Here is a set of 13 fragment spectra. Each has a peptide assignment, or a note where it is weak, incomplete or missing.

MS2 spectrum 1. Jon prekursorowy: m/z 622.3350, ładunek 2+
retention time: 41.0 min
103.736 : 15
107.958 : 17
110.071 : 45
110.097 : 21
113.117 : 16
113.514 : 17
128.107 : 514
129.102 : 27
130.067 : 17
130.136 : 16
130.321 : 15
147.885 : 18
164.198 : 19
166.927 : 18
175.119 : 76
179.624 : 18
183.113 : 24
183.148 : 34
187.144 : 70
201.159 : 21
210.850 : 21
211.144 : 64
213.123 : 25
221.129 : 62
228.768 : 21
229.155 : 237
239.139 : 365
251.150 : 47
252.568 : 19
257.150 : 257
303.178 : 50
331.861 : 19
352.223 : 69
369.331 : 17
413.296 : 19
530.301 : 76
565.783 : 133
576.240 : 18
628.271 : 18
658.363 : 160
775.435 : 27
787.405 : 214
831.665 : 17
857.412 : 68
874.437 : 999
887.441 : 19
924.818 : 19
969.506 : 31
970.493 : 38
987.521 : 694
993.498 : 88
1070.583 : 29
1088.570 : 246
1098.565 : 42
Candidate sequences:
  [+42.0106]-LTISEQNIQR	99%
Elemental formula: C52H90N16O19; Theoretical neutral mass: 1242.6568 Da; Precursor error: -1.1 ppm; Protein match: Apolipoprotein B-100 (APOB, P04114); Species: Homo sapiens; Order not shown by the fragments: N7-I8
Peak identities:
* 175.119 = y1
* 303.178 = y2
* 530.301 = y4
* 658.363 = y5
* 787.405 = y6
* 874.437 = y7
* 987.521 = y8
* 1088.570 = y9
* 257.150 = b2
* 857.412 = y7-NH3
* 969.506 = y8-H2O
* 970.493 = y8-NH3
* 239.139 = b2-H2O
* 352.223 = b3-H2O
* 128.107 = a1
* 229.155 = a2

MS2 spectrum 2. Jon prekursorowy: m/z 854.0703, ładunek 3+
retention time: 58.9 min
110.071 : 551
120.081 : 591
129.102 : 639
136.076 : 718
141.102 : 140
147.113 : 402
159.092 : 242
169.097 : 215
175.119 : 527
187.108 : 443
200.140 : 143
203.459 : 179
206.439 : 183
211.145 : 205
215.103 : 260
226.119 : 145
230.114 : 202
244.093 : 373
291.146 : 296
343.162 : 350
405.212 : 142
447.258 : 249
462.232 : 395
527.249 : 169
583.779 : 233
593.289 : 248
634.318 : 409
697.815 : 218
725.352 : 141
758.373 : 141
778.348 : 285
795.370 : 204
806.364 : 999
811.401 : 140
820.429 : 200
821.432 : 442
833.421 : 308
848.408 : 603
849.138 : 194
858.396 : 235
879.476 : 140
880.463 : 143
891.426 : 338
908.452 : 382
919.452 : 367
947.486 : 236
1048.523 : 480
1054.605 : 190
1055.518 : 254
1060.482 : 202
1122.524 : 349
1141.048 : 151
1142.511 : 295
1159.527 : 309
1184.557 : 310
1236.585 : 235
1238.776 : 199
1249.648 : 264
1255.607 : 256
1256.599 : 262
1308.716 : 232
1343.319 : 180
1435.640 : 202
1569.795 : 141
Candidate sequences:
  QVDSHVELFEAQQELGDTAGNSGK via the M+1 peak	90%
Elemental formula: C107H167N31O42; Theoretical neutral mass: 2558.1885 Da; Protein match: Inhibitor of growth protein 1 (ING1, Q9UK53); Species: Homo sapiens; Order not shown by the fragments: Q1-D3, S4-E7, Q12-E14, G16-D17, T18-A19, N21-G23
Peak identities:
* 147.113 = y1
* 405.212 = y4
* 462.232 = y5
* 634.318 = y7
* 806.364 = y9
* 919.452 = y10
* 343.162 = b3
* 795.370 = b7
* 908.452 = b8
* 1055.518 = b9
* 1184.557 = b10
* 1255.607 = b11
* 129.102 = y1-H2O
* 187.108 = y2-NH3
* 1159.527 = y12-NH3
* 778.348 = b7-NH3
* 891.426 = b8-NH3
* 583.779 = b10-H2O 2+
* 200.140 = a2
* 230.114 = int(TAG)
* 110.071 = H immonium
* 120.081 = F immonium
* 1256.599 = b11 isotope

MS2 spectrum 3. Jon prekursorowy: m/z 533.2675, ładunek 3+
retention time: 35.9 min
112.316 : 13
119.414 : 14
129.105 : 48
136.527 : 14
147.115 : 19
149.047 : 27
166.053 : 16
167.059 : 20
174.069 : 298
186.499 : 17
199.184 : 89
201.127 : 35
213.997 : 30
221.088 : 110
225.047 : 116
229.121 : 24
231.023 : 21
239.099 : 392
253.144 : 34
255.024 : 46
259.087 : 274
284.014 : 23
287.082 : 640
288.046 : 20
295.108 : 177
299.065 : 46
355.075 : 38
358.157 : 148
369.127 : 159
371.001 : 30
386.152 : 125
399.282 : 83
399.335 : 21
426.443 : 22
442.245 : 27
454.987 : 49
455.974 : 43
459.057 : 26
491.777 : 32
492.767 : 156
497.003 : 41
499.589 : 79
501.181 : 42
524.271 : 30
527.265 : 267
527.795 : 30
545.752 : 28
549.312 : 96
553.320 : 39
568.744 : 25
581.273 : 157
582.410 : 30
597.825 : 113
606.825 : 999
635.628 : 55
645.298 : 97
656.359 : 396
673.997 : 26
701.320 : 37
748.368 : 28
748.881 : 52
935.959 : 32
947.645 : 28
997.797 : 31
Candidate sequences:
  [+43.0058]-GWVDLTSDKPHTAK	90%
Elemental formula: C70H108N20O23; Theoretical neutral mass: 1596.7896 Da; Precursor error: -5.6 ppm; Protein match: Tetratricopeptide repeat protein 21A (TTC21A, Q8NDW8); Species: Homo sapiens; Order not shown by the fragments: G1-W2, S7-K9, P10-A13
Peak identities:
* 147.115 = y1
* 553.320 = y5
* 442.245 = y8 2+
* 492.767 = y9 2+
* 549.312 = y10 2+
* 606.825 = y11 2+
* 656.359 = y12 2+
* 129.105 = y1-H2O
* 201.127 = y2-NH3
* 597.825 = y11-H2O 2+

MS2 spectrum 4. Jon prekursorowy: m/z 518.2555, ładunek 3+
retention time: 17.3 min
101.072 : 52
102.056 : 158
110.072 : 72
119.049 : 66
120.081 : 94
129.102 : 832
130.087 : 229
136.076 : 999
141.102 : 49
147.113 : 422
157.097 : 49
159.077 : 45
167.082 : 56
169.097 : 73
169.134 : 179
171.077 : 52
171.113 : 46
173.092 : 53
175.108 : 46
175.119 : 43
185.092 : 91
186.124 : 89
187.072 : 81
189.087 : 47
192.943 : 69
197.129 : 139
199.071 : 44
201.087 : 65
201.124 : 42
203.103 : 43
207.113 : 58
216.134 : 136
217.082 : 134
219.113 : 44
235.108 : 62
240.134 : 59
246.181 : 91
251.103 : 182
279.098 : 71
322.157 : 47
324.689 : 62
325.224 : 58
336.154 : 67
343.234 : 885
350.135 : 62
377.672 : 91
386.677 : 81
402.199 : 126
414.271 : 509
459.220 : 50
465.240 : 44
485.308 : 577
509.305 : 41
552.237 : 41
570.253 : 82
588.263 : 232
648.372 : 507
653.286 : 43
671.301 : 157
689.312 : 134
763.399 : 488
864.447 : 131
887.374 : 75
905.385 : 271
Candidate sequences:
  [+42.0106]-SKTDGGTTDYAAPVK	99%
Elemental formula: C66H105N17O26; Theoretical neutral mass: 1551.7417 Da; Precursor error: +1.9 ppm; Protein match: Immunoglobulin heavy variable 3-15 (IGHV3-15, A0A0B4J1V0); Species: Homo sapiens; Order not shown by the fragments: S1-G6
Peak identities:
* 147.113 = y1
* 246.181 = y2
* 343.234 = y3
* 414.271 = y4
* 485.308 = y5
* 648.372 = y6
* 324.689 = y6 2+
* 763.399 = y7
* 864.447 = y8
* 588.263 = b6
* 689.312 = b7
* 905.385 = b9
* 129.102 = y1-H2O
* 130.087 = y1-NH3
* 325.224 = y3-H2O
* 240.134 = b2-H2O
* 671.301 = b7-H2O
* 336.154 = b7-H2O 2+
* 386.677 = b8-H2O 2+
* 887.374 = b9-H2O
* 102.056 = a1
* 141.102 = int(AP-CO)
* 159.077 = int(GT)
* 169.097 = int(AP)
* 169.134 = int(PV-CO)
* 175.108 = int(TT-CO)
* 185.092 = int(TT-H2O)
* 189.087 = int(TD-CO)
* 197.129 = int(PV)
* 199.071 = int(TD-H2O)
* 203.103 = int(TT)
* 207.113 = int(YA-CO)
* 217.082 = int(TD)
* 235.108 = int(YA)
* 251.103 = int(DY-CO)
* 279.098 = int(DY)
* 350.135 = int(DYA)
* 402.199 = int(KTDG)
* 136.076 = Y immonium

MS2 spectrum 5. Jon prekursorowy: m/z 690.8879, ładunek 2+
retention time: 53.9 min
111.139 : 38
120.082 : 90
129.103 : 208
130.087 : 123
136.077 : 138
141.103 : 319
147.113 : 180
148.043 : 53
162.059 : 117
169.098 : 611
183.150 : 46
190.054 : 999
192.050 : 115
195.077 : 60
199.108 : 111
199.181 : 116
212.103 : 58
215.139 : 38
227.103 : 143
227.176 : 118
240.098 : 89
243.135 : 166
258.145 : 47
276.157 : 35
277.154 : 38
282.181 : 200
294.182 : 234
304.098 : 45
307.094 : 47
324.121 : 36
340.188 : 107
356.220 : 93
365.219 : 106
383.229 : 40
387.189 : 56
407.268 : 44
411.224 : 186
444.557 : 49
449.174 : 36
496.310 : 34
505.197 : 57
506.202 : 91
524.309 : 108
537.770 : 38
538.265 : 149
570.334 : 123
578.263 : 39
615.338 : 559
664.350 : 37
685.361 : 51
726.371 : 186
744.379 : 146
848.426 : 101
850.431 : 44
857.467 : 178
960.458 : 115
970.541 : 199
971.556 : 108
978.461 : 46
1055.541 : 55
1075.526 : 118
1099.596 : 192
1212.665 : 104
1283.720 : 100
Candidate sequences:
  PALELLEPIEQ[+0.9840]K	99%
Elemental formula: C63H105N13O21; Theoretical neutral mass: 1379.7548 Da; Precursor error: +4.7 ppm; Protein match: Rab GDP dissociation inhibitor beta (GDI2, P50395); Species: Homo sapiens; Order not shown by the fragments: P8-E10
Peak identities:
* 147.113 = y1
* 276.157 = y2
* 615.338 = y5
* 744.379 = y6
* 857.467 = y7
* 970.541 = y8
* 1099.596 = y9
* 1212.665 = y10
* 1283.720 = y11
* 169.098 = b2
* 282.181 = b3
* 411.224 = b4
* 524.309 = b5
* 129.103 = y1-H2O
* 130.087 = y1-NH3
* 258.145 = y2-H2O
* 387.189 = y3-H2O
* 726.371 = y6-H2O
* 141.103 = a2
* 383.229 = a4
* 199.108 = int(EP-CO)
* 199.181 = int(LL-CO)
* 215.139 = int(LE-CO)
* 227.103 = int(EP)
* 227.176 = int(LL)
* 243.135 = int(LE)
* 340.188 = int(LEP)
* 356.220 = int(LEL)

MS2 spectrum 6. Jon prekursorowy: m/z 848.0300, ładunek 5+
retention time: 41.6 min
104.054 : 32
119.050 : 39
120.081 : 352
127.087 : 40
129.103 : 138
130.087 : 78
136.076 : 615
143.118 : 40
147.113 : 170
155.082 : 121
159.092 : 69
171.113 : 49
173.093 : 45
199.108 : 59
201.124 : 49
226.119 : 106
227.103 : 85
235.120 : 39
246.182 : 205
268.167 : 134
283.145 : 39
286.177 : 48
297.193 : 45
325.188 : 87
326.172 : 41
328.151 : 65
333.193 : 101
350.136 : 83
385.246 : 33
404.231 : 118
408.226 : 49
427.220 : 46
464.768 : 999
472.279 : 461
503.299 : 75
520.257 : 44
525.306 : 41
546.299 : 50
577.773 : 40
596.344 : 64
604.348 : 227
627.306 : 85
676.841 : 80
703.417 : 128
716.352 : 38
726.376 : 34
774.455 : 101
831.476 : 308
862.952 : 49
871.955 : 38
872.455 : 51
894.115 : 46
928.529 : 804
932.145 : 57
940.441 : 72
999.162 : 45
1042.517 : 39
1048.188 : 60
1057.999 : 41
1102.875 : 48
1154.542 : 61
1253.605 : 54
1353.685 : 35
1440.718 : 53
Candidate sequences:
  ANPTVTLFPPSSEELQAN[+0.9840]KATLVC[+57.0215]LISDFYPGAVTVAWK	30%
  ANPTVTLFPPSSEELQANKATLVC[+57.0215]LISDFYPGAVTVAWK via the M+1 peak	25%
  ANPTVTLFPPSSEELQ[+0.9840]ANKATLVC[+57.0215]LISDFYPGAVTVAWK	20%
  AN[+0.9840]PTVTLFPPSSEELQANKATLVC[+57.0215]LISDFYPGAVTVAWK	15%
Peak identities (first sequence):
* 147.113 = y1
* 333.193 = y2
* 404.231 = y3
* 503.299 = y4
* 604.348 = y5
* 703.417 = y6
* 774.455 = y7
* 831.476 = y8
* 928.529 = y9
* 464.768 = y9 2+
* 546.299 = y10 2+
* 1353.685 = y12
* 1440.718 = y13
* 129.103 = y1-H2O
* 130.087 = y1-NH3
* 127.087 = int(PG-CO)
* 143.118 = int(AV-CO)
* 155.082 = int(PG)
* 171.113 = int(AV)
* 173.093 = int(AT)
* 199.108 = int(PT)
* 201.124 = int(TV)
* 226.119 = int(PGA)
* 268.167 = int(ATL-H2O)
* 286.177 = int(ATL)
* 325.188 = int(PGAV)
* 350.136 = int(SDF)
* 385.246 = int(ATLV)
* 525.306 = int(PGAVTV)
* 120.081 = F immonium
* 136.076 = Y immonium
* 159.092 = W immonium

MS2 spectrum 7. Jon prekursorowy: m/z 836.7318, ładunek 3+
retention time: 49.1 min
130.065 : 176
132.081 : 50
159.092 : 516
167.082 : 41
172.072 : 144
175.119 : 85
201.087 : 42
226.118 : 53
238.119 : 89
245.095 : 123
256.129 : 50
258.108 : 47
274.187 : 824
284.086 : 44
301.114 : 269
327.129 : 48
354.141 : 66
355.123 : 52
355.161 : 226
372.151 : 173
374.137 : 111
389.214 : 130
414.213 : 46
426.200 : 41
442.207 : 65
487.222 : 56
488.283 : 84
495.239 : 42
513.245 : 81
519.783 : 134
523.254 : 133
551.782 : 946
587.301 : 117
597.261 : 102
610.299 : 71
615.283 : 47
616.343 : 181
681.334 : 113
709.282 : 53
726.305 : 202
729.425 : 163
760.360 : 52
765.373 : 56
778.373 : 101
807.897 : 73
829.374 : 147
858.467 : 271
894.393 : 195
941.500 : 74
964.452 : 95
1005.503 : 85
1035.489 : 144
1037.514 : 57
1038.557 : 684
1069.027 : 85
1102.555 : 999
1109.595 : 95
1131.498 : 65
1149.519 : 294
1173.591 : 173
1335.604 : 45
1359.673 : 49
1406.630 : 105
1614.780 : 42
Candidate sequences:
  NGEAPGAEPAPSAWAPM[+15.9949]ELQVDVR	99%
Elemental formula: C108H166N30O37S; Theoretical neutral mass: 2507.1751 Da; Precursor error: -0.6 ppm; Protein match: Killer cell lectin-like receptor subfamily G member 2 (KLRG2, A4D1S0); Species: Homo sapiens; Order not shown by the fragments: N1-G2, P5-A7, P9-A10, P11-A13
Peak identities:
* 175.119 = y1
* 274.187 = y2
* 389.214 = y3
* 488.283 = y4
* 616.343 = y5
* 729.425 = y6
* 858.467 = y7
* 1005.503 = y8
* 1102.555 = y9
* 551.782 = y9 2+
* 1173.591 = y10
* 587.301 = y10 2+
* 1359.673 = y11
* 1614.780 = y14
* 807.897 = y14 2+
* 1069.027 = y20 2+
* 172.072 = b2
* 301.114 = b3
* 372.151 = b4
* 597.261 = b7
* 726.305 = b8
* 894.393 = b10
* 1149.519 = b13
* 1335.604 = b14
* 1406.630 = b15
* 941.500 = y8-CH4SO
* 1038.557 = y9-CH4SO
* 519.783 = y9-CH4SO 2+
* 1109.595 = y10-CH4SO
* 284.086 = b3-NH3
* 354.141 = b4-H2O
* 355.123 = b4-NH3
* 709.282 = b8-NH3
* 1131.498 = b13-H2O
* 201.087 = int(EA)
* 226.118 = int(APG)
* 238.119 = int(APS-H2O)
* 245.095 = int(PM[+15.9949])
* 256.129 = int(APS)
* 258.108 = int(GEA)
* 355.161 = int(GEAP)
* 374.137 = int(PM[+15.9949]E)
* 442.207 = int(PSAW)
* 487.222 = int(PM[+15.9949]EL)
* 513.245 = int(PSAWA)
* 523.254 = int(PGAEPA)
* 610.299 = int(PAPSAW)
* 615.283 = int(PM[+15.9949]ELQ)
* 159.092 = W immonium

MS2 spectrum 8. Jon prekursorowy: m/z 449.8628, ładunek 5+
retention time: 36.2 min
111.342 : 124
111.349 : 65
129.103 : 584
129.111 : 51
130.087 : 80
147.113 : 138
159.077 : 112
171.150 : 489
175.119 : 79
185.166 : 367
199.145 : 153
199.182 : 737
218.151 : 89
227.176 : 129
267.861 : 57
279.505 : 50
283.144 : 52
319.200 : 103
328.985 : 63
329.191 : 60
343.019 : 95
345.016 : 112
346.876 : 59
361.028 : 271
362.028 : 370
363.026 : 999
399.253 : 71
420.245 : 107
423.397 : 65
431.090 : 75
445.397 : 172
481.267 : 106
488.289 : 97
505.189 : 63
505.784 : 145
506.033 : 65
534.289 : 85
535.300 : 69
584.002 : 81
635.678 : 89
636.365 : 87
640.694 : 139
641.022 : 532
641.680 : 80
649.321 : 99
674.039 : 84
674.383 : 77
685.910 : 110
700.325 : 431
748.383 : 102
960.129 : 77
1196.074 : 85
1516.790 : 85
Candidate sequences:
  LLVGNKSDLTTKKVVDNTTAK	90%
Elemental formula: C97H173N27O33; Theoretical neutral mass: 2244.2689 Da; Precursor error: +3.9 ppm; Order not shown by the fragments: G4-V14
Peak identities:
* 147.113 = y1
* 218.151 = y2
* 319.200 = y3
* 420.245 = y4
* 534.289 = y5
* 649.321 = y6
* 748.383 = y7
* 640.694 = y18 3+
* 227.176 = b2
* 129.103 = y1-H2O
* 130.087 = y1-NH3
* 199.182 = a2

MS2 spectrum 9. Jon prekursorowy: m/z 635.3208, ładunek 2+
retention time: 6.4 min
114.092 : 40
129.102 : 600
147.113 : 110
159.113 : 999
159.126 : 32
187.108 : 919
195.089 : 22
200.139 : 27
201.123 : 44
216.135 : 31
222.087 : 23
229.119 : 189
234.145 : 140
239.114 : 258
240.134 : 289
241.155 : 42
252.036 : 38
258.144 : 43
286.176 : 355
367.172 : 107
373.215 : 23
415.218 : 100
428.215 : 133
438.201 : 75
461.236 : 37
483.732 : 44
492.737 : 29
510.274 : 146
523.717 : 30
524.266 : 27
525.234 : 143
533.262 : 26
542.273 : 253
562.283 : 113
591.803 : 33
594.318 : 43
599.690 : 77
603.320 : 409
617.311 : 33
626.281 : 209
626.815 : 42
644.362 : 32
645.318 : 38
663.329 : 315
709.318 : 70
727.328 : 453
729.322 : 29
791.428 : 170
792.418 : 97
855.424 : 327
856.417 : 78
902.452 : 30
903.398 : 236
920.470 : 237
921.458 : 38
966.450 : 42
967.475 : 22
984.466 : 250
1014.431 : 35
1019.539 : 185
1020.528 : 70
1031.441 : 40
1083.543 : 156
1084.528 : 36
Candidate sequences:
  SVVEKTTSGM[+15.9949]SK	99%
Elemental formula: C51H92N14O21S; Theoretical neutral mass: 1268.6282 Da; Precursor error: -0.9 ppm; Protein match: Calcium-binding tyrosine phosphorylation-regulated protein (CABYR, O75952); Species: Homo sapiens; Order not shown by the fragments: G9-M10
Peak identities:
* 147.113 = y1
* 234.145 = y2
* 438.201 = y4
* 525.234 = y5
* 626.281 = y6
* 727.328 = y7
* 855.424 = y8
* 428.215 = y8 2+
* 984.466 = y9
* 492.737 = y9 2+
* 1083.543 = y10
* 542.273 = y10 2+
* 591.803 = y11 2+
* 187.108 = b2
* 286.176 = b3
* 415.218 = b4
* 644.362 = b6
* 129.102 = y1-H2O
* 216.135 = y2-H2O
* 461.236 = y5-CH4SO
* 562.283 = y6-CH4SO
* 663.329 = y7-CH4SO
* 709.318 = y7-H2O
* 791.428 = y8-CH4SO
* 920.470 = y9-CH4SO
* 966.450 = y9-H2O
* 483.732 = y9-H2O 2+
* 1019.539 = y10-CH4SO
* 510.274 = y10-CH4SO 2+
* 533.262 = y10-H2O 2+
* 159.113 = a2
* 603.320 = precursor-CH4SO 2+
* 201.123 = int(VE-CO)
* 229.119 = int(VE)
* 240.134 = int(EK-H2O)
* 258.144 = int(EK)

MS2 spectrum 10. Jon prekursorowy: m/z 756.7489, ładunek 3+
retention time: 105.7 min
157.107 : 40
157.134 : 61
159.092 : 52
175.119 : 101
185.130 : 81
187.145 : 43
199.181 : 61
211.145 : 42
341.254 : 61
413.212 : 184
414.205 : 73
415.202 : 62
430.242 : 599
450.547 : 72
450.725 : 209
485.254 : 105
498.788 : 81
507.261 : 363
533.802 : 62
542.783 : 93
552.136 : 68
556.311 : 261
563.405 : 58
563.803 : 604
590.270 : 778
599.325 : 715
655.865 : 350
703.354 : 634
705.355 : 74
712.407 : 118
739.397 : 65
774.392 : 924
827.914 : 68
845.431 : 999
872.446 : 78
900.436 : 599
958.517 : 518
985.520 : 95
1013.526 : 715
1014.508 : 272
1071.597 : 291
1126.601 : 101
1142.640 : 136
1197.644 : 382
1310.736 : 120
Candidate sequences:
  MRPSGTAGAALLALLAALC[+57.0215]PASR	99%
Elemental formula: C97H170N30O28S2; Theoretical neutral mass: 2267.2242 Da; Precursor error: +0.3 ppm; Protein match: Epidermal growth factor receptor (EGFR, P00533); Species: Homo sapiens; Order not shown by the fragments: M1-A9, P20-S22
Peak identities:
* 175.119 = y1
* 430.242 = y4
* 590.270 = y5
* 703.354 = y6
* 774.392 = y7
* 845.431 = y8
* 958.517 = y9
* 1071.597 = y10
* 1142.640 = y11
* 415.202 = b9 2+
* 900.436 = b10
* 450.725 = b10 2+
* 1013.526 = b11
* 507.261 = b11 2+
* 1126.601 = b12
* 563.803 = b12 2+
* 1197.644 = b13
* 599.325 = b13 2+
* 1310.736 = b14
* 655.865 = b14 2+
* 712.407 = b15 2+
* 157.107 = y1-H2O
* 413.212 = y4-NH3
* 872.446 = a10
* 985.520 = a11
* 157.134 = int(AL-CO)
* 185.130 = int(AL)

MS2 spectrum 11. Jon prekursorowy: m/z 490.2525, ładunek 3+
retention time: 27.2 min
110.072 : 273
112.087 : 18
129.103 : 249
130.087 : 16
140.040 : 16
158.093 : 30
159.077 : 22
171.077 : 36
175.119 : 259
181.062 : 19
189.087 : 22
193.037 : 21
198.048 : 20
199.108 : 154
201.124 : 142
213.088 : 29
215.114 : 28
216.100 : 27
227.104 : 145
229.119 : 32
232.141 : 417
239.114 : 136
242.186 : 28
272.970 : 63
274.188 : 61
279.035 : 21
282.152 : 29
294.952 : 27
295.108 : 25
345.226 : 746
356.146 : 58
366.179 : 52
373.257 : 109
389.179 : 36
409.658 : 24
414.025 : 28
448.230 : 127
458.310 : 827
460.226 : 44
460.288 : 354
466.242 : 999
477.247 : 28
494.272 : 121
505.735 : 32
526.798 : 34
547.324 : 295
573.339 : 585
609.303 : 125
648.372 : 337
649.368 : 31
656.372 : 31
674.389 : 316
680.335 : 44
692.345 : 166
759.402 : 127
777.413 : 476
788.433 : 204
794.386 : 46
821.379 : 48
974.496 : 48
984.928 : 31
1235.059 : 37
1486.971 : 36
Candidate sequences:
  KDLHDANTDLIGR via the M+1 peak	90%
Elemental formula: C61H102N20O22; Theoretical neutral mass: 1466.7478 Da; Protein match: Monocarboxylate transporter 1 (SLC16A1, P53985); Species: Homo sapiens; Order not shown by the fragments: K1-H4
Peak identities:
* 175.119 = y1
* 232.141 = y2
* 345.226 = y3
* 458.310 = y4
* 573.339 = y5
* 674.389 = y6
* 788.433 = y7
* 974.496 = y9
* 494.272 = b4
* 609.303 = b5
* 680.335 = b6
* 794.386 = b7
* 505.735 = b9 2+
* 158.093 = y1-NH3
* 215.114 = y2-NH3
* 656.372 = y6-H2O
* 227.104 = b2-NH3
* 477.247 = b4-NH3
* 389.179 = b7-NH3 2+
* 201.124 = int(DL-CO)
* 216.100 = int(NT)
* 229.119 = int(DL)
* 366.179 = int(DLH)
* 110.072 = H immonium
* 112.087 = R-NH3 immonium

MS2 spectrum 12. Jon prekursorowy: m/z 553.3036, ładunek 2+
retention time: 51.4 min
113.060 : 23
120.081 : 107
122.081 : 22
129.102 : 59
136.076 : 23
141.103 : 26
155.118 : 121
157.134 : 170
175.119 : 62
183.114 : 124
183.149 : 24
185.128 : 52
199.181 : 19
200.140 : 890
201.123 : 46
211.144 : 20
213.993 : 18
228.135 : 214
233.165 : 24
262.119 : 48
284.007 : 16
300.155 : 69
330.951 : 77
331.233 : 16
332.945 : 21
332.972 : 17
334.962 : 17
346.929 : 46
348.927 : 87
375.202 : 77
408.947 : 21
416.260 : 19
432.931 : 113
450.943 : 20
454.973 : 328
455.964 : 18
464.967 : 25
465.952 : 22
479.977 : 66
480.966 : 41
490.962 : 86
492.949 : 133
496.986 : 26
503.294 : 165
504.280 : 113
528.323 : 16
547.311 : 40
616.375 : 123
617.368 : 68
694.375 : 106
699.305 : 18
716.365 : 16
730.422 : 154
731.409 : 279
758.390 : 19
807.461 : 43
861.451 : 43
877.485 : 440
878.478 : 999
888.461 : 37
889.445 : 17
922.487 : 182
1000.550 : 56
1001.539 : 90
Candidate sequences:
  NIFN[+0.9840]ISLQR	99%
Elemental formula: C49H80N14O15; Theoretical neutral mass: 1104.5928 Da; Precursor error: -0.1 ppm; Protein match: Arylamine N-acetyltransferase 1 (NAT1, P18440); Species: Homo sapiens; Order not shown by the fragments: N1-I2, L7-Q8
Peak identities:
* 175.119 = y1
* 416.260 = y3
* 503.294 = y4
* 616.375 = y5
* 731.409 = y6
* 878.478 = y7
* 228.135 = b2
* 375.202 = b3
* 861.451 = y7-NH3
* 200.140 = a2
* 183.114 = int(IS-H2O)
* 201.123 = int(IS)
* 120.081 = F immonium

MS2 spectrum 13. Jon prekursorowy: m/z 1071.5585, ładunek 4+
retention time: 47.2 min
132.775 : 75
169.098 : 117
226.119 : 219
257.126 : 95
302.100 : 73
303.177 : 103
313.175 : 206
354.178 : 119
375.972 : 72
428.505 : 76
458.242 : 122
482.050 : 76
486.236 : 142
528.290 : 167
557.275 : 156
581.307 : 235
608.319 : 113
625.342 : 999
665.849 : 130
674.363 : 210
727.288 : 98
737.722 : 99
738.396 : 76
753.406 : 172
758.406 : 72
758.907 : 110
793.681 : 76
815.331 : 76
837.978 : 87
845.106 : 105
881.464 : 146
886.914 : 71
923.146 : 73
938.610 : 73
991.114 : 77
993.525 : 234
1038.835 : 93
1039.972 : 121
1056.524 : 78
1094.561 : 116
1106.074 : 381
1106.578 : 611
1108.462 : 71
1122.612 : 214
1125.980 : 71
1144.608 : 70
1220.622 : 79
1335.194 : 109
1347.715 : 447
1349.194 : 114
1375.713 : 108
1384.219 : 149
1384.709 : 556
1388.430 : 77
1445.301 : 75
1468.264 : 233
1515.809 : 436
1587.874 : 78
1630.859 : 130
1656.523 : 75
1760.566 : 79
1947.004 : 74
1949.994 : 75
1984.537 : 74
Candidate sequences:
  KLSDHPPTLPLQQHQHQPQPPQYAPAPQQLQQPPQQR via the M+1 peak	90%
Elemental formula: C190H293N59O55; Theoretical neutral mass: 4281.1944 Da; Protein match: GRB2-related adapter protein 2 (GRAP2, O75791); Species: Homo sapiens; Order not shown by the fragments: K1-H5, P6-Q17, P18-Q19, P20-Q22, Y23-A24, P25-A26, P27-Q28, Q29-L30, P34-Q35, Q36-R37
Peak identities:
* 303.177 = y2
* 528.290 = y4
* 625.342 = y5
* 313.175 = y5 2+
* 753.406 = y6
* 881.464 = y7
* 1122.612 = y9
* 1347.715 = y11
* 674.363 = y11 2+
* 1515.809 = y13
* 758.406 = y13 2+
* 581.307 = b5
* 993.525 = b17 2+
* 1106.074 = b19 2+
* 737.722 = b19 3+
* 845.106 = b22 3+
* 1384.219 = b24 2+
* 923.146 = b24 3+
* 1468.264 = b26 2+
* 608.319 = y5-NH3
* 665.849 = y11-NH3 2+
* 1375.713 = b24-NH3 2+
* 169.098 = int(AP)
* 226.119 = int(QP)
* 257.126 = int(QQ)
* 354.178 = int(QPQ)
* 486.236 = int(PPQY)
* 557.275 = int(PPQYA)
* 758.907 = y13 2+ isotope
* 1106.578 = b19 2+ isotope
* 1384.709 = b24 2+ isotope

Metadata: The sample comes from Homo sapiens. Digestion of the proteins employed trypsin. These are HCD spectra.